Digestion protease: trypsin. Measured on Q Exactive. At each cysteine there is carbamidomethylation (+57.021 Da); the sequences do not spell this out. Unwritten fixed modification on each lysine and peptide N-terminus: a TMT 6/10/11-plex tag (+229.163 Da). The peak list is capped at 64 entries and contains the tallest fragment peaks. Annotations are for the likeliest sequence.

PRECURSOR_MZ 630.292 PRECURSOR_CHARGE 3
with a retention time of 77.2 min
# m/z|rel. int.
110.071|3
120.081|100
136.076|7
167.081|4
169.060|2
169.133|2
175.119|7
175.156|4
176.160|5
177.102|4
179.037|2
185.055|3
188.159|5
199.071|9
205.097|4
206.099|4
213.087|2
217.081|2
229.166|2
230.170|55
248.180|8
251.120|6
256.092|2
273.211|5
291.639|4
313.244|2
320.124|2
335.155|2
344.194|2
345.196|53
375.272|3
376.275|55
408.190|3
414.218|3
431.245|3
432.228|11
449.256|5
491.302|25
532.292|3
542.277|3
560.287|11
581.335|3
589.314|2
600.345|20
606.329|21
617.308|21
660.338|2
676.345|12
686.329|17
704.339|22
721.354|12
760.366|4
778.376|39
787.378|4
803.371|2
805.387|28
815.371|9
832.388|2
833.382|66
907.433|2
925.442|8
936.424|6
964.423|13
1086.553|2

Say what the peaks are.
120.08	imm(F)
177.10	int. FG-CO
199.07	int. SE-H2O
205.10	int. FG
217.08	int. SE
230.17	whole tag
320.12	int. FGD
345.20	b1
376.28	y1
414.22	b2-H2O
432.23	b2
491.30	y2
532.29	a3
542.28	b3-H2O
560.29	b3
589.31	a4
606.33	y3
617.31	b4
676.35	a5
686.33	b5-H2O
704.34	b5
721.35	y4
760.37	y5-H2O
778.38	y5
805.39	a6
815.37	b6-H2O
833.38	b6
907.43	y6-H2O
925.44	y6
936.42	a7
964.42	b7

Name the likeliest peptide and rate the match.
N(+0.98)SQGSEMFGDDDK
Certainty: 0.99